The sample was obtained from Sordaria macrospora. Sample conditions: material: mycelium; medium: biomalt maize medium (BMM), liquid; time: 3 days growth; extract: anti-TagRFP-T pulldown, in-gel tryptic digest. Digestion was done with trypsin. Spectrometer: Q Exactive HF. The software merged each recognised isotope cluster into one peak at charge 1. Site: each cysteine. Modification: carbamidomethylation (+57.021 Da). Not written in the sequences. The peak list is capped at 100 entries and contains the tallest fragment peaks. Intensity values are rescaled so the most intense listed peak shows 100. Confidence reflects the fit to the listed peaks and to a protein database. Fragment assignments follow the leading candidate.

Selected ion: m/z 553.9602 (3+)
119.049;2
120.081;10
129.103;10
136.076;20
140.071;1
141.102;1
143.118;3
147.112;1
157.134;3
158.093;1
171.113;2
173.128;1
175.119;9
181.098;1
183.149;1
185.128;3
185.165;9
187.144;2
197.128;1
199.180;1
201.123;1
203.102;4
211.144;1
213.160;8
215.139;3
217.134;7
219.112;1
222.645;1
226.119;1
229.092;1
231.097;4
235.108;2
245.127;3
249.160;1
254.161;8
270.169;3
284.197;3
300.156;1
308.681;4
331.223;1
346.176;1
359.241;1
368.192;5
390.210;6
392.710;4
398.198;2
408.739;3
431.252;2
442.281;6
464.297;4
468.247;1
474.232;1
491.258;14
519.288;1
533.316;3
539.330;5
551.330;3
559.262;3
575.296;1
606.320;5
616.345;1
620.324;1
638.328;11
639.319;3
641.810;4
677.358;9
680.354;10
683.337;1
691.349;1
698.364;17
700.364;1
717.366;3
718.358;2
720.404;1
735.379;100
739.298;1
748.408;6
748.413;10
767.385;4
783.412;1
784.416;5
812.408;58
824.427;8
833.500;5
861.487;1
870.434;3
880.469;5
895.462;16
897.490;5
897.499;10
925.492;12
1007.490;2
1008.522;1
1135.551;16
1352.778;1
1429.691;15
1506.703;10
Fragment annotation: 175.119: y1 | 390.210: y4 | 491.258: y5 | 638.328: y6 | 735.379: y7 | 368.192: y7^2+ | 254.161: b2 | 464.297: b4 | 551.330: b5 | 698.364: b6 | 812.408: b7 | 925.492: b8 | 158.093: y1-NH3 | 245.127: y2-NH3 | 474.232: y5-NH3 | 717.366: y7-H2O | 718.358: y7-NH3 | 533.316: b5-H2O | 680.354: b6-H2O | 748.408: b7-CH4SO | 398.198: b7-NH3^2+ | 691.349: b13-NH3^2+ | 784.416: a7 | 897.499: a8 | 173.128: int IS-CO | 183.149: int PI-CO | 201.123: int IS | 211.144: int PI | 346.176: int PFT | 120.081: imm. F
Sequence: PRPISM[+15.9949]NLPFTGASR (prob. 0.99)
Elemental formula: C72H118N22O21S
Calculated monoisotopic mass: 1658.8563 Da
Precursor error: +1.5 ppm
Intensity explained: 54%
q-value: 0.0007
Species: Sordaria macrospora